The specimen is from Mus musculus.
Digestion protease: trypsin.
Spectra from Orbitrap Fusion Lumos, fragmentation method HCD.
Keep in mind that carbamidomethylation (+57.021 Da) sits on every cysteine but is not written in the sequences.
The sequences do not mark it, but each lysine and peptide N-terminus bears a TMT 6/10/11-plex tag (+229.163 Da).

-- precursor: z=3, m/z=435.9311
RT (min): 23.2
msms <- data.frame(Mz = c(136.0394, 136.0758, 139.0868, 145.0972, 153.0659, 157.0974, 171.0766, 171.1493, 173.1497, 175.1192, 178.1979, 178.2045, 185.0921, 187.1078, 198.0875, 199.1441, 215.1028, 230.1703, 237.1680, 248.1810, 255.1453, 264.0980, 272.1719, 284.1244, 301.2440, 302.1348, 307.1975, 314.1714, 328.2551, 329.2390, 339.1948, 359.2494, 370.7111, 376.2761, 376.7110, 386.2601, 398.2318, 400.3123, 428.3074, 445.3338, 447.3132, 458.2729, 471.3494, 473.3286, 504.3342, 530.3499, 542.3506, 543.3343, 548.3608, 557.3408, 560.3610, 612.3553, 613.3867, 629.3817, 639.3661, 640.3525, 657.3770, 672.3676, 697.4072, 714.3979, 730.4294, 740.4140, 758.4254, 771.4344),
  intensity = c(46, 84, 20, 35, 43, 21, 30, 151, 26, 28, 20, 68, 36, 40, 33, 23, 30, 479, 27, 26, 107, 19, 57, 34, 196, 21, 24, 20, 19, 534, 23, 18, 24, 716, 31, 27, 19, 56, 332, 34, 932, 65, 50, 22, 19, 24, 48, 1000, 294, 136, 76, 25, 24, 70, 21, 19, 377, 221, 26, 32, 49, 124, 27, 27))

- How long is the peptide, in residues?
  It has 8 residues.

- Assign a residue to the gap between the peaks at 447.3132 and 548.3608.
  They sit 101.0476 apart, and that matches threonine (T) (residue mass 101.0477).

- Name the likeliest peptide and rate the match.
  VVDNTTAK (99%)

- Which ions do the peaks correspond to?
  187.11: int VD-CO, 215.10: int VD, 230.17: whole tag, 301.24: a1, 329.24: b1, 359.25: y1-NH3, 376.28: y1, 400.31: a2, 428.31: b2, 447.31: y2, 530.35: y3-H2O, 543.33: b3, 548.36: y3, 629.38: a4, 639.37: b4-H2O, 640.35: b4-NH3, 657.38: b4, 730.43: a5, 740.41: b5-H2O, 758.43: b5

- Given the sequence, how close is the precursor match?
  With a calculated m/z of 435.9308, the error comes to +0.7 ppm.

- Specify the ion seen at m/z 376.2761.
  It is y1 at m/z 376.2761: the last residue (K), charge 1+.